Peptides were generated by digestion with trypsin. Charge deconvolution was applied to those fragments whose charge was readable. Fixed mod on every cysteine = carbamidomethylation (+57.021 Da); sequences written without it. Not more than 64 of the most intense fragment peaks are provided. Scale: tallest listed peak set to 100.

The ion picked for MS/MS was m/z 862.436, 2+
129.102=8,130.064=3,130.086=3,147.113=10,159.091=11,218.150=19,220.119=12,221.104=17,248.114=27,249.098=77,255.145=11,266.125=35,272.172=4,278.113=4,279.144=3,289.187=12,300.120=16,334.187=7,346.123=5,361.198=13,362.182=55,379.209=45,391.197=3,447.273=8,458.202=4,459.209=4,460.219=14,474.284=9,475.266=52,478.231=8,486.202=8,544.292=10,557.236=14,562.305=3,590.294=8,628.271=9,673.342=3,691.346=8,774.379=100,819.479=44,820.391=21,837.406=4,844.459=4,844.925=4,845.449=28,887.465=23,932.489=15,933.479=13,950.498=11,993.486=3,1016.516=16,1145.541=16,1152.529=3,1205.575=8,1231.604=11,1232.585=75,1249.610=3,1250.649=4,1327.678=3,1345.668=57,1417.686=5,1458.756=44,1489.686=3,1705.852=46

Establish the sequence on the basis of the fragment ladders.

Neutral mass 1722.857 Da (precursor m/z 862.436, 2+).

In the y series, reading runs from the C-terminus and begins at water plus a proton (19.018):
y1 147.113: +128.095 = K
y2 218.150: +71.037 = A
y3 289.187: +71.037 = A
y4 475.266: +186.079 = W
y5 590.294: +115.028 = D
y7 774.379: +184.085 = a gap (could be P + S, in either order)
y8 887.465: +113.086 = L/I
y9 1016.516: +129.051 = E
y10 1145.541: +129.025 = E
y11 1232.585: +87.044 = S
y12 1345.668: +113.083 = L/I
y13 1458.756: +113.088 = L/I
Step from the last y ion to MH+: 265.11 = a gap (could be H + Q, in either order)

b series, read from the N-terminus, beginning at a proton (1.007):
b2 266.125: +265.118 = a gap (could be H + Q, in either order)
b3 379.209: +113.084 = L/I
b? 837.406: +458.197 = a gap of unknown composition
b? 950.498: +113.092 = L/I
b? 1249.610: +299.112 = a gap of unknown composition

Sequence with mass gaps: [265.118 Da]LLSEEL[184.085 Da]DWAAK. L stands for leucine or isoleucine, which have the same mass.

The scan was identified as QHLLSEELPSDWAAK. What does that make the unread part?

Gap 265.118 -> QH (265.117)
Gap 184.085 -> PS (184.085)
Whole peptide: calculated 1722.858 Da, measured 1722.857.

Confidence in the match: almost certain
Interpreted peaks: 147.113 [y1 +K], 218.150 [y2 +A], 289.187 [y3 +A], 475.266 [y4 +W], 590.294 [y5 +D], 774.379 [y7 +PS], 887.465 [y8 +L], 1016.516 [y9 +E], 1145.541 [y10 +E], 1232.585 [y11 +S], 1345.668 [y12 +L], 673.342 [y12^2], 1458.756 [y13 +L], 266.125 [b2 +QH], 379.209 [b3 +L], 837.406 [b7], 950.498 [b8 +L], 1249.610 [b11 +PSD], 129.102 [y1-H2O], 130.086 [y1-NH3], 248.114 [b2-H2O], 249.098 [b2-NH3], 361.198 [b3-H2O], 362.182 [b3-NH3], 474.284 [b4-H2O], 562.305 [b5-NH3], 691.346 [b6-NH3], 820.391 [b7-NH3], 932.489 [b8-H2O], 933.479 [b8-NH3], 1231.604 [b11-H2O], 1417.686 [b12-H2O], 1489.686 [b13-NH3], 300.120 [internal PSD], 346.123 [internal SEE], 459.209 [internal LSEE], 486.202 [internal PSDW], 557.236 [internal PSDWA], 628.271 [internal PSDWAA], 159.091 [immonium W]